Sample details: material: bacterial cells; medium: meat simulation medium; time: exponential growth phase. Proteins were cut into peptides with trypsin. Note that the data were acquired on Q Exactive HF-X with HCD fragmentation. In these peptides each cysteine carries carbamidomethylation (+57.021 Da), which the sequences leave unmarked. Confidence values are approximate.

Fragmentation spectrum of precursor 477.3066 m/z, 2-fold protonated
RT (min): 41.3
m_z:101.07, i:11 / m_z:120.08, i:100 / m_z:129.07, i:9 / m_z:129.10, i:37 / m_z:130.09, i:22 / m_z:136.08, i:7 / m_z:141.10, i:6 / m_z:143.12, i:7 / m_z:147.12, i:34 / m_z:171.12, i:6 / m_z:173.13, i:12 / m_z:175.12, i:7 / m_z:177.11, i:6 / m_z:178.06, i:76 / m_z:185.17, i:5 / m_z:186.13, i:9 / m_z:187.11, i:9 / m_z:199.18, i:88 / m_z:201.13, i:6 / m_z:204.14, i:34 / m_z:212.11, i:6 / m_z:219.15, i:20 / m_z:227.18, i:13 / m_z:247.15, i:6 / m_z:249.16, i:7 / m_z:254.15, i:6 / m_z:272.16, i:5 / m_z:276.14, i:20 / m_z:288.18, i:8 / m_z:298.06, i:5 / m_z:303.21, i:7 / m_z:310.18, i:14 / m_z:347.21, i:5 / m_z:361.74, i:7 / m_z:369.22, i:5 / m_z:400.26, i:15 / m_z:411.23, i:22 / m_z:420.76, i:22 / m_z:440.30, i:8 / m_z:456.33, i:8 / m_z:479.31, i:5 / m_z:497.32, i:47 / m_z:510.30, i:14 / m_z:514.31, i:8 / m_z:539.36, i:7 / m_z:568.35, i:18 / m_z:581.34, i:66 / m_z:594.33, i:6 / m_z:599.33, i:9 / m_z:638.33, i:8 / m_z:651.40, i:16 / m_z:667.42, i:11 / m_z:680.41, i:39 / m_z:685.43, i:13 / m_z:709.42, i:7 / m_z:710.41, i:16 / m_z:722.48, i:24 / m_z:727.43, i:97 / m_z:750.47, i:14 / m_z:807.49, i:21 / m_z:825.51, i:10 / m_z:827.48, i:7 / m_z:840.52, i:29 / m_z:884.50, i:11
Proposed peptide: IIGRPNVGK
Probability correct: 50%
Could also be: LIGRPNVGK (confidence 50%)
Observed mass: 952.599 Da
What each peak is for the leading candidate: 129.10 (y1-H2O); 130.09 (y1-NH3); 147.12 (y1); 186.13 (y2-H2O); 187.11 (y2-NH3); 199.18 (a2); 204.14 (y2); 227.18 (b2); 303.21 (y3); 420.76 (y8++); 440.30 (b4); 514.31 (y5); 651.40 (b6); 710.41 (y7-NH3); 722.48 (a7); 727.43 (y7); 750.47 (b7); 807.49 (b8); 840.52 (y8)